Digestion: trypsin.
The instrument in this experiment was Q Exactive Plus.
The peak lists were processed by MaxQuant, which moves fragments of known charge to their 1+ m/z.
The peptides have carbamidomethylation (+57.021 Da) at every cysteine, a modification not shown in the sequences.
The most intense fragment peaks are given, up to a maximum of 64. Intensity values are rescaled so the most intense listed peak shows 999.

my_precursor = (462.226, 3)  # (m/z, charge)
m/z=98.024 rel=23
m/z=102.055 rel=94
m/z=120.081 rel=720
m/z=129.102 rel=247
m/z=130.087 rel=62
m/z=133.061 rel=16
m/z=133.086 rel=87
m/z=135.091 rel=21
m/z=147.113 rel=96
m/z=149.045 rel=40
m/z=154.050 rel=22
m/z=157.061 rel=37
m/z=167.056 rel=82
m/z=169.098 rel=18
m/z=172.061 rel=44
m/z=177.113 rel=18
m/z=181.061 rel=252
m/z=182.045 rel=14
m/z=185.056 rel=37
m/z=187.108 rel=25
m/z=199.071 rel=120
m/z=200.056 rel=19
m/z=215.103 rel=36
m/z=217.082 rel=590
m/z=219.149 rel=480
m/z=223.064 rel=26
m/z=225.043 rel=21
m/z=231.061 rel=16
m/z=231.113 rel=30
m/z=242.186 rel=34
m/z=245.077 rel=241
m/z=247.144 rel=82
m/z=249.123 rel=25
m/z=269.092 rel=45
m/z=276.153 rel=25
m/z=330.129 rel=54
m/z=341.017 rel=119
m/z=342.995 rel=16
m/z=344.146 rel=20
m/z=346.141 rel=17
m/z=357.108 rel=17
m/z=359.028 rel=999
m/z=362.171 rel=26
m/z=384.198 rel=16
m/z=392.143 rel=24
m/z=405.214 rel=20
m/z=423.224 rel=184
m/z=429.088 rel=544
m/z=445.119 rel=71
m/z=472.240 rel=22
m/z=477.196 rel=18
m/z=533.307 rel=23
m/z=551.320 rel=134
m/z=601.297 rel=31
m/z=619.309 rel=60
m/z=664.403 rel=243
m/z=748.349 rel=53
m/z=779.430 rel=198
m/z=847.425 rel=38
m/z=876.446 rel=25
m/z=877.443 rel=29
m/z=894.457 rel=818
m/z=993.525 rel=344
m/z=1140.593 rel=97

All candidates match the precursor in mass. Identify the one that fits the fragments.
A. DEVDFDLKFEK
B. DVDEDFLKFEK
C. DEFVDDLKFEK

Option C: DEFVDDLKFEK.

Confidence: very strong, 99%
Labelled peaks:
mz,ion
102.055,imm E
120.081,imm F
129.102,y(1)-H2O
130.087,y(1)-NH3
147.113,y(1)
187.108,internal-VD-CO
215.103,internal-VD
217.082,a(2)
219.149,internal-FV-CO
231.061,internal-DD
242.186,internal-LK
245.077,b(2)
247.144,internal-FV
276.153,y(2)
330.129,internal-VDD
344.146,internal-DDL
362.171,internal-FVD
392.143,b(3)
405.214,y(3)-H2O
423.224,y(3)
472.240,internal-DDLK
477.196,internal-FVDD
533.307,y(4)-H2O
551.320,y(4)
664.403,y(5)
779.430,y(6)
876.446,y(7)-H2O
894.457,y(7)
993.525,y(8)
1140.593,y(9)